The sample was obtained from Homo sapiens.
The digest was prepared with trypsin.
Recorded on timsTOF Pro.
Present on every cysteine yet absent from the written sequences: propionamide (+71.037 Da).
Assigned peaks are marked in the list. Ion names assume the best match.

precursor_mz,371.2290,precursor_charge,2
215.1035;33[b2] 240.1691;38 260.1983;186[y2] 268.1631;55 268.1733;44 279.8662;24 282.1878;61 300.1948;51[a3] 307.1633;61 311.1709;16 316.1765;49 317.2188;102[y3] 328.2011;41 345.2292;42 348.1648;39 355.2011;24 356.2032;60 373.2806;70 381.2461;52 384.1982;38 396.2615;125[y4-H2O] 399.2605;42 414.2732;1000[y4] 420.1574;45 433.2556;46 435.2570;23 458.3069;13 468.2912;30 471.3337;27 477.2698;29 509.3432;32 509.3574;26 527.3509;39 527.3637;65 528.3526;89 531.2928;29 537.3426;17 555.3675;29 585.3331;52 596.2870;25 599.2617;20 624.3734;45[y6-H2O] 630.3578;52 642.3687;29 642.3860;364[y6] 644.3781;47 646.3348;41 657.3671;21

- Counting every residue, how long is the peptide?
  The peptide has 7 residues.

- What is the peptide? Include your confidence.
  VDIPGLK
Est. probability: 99%

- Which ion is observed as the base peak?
  It is y4 at m/z 414.2732: the last 4 residues (PGLK), charge 1+.